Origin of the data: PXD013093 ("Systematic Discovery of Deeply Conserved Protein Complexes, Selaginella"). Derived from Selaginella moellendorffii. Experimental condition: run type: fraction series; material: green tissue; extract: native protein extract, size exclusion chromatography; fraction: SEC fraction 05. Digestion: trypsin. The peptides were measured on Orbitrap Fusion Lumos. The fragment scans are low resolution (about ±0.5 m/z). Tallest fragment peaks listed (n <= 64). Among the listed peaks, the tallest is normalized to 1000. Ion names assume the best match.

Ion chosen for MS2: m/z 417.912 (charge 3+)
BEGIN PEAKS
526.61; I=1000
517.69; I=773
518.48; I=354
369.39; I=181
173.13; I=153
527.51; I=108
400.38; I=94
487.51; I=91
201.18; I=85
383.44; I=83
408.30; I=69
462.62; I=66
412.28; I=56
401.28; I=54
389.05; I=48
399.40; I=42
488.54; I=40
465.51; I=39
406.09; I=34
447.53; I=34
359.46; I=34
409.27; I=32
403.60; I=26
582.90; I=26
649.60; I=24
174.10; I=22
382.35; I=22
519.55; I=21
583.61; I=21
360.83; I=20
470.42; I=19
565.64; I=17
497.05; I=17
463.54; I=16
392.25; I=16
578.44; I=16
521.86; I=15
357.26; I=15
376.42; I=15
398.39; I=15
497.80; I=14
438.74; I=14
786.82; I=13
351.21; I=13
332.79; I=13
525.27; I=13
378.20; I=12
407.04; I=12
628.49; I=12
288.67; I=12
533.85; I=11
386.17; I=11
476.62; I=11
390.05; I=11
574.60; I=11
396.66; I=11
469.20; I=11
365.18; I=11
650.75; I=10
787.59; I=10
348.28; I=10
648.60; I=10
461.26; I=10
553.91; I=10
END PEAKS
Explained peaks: y(3) +VLK = 359.46, y(4) +Q = 487.51, y(7)²⁺ +HWI = 462.62, y(8)²⁺ +Q = 526.61, y(9)²⁺ +L = 582.90, b(2) +SL = 201.18, b(6)²⁺ = 383.44, b(7)²⁺ +Q = 447.53, a(2) = 173.13, prec-H2O³⁺ = 412.28, y(4) isotope = 488.54
Sequence: SLQHWIQVLK (very strong)
Modified residues: none | Monoisotopic mass: 1250.7135 Da | Bonds covered: 5 of 9 | Neutral mass: 1250.714 Da | Residues the ladder does not order: H4-I6, V8-K10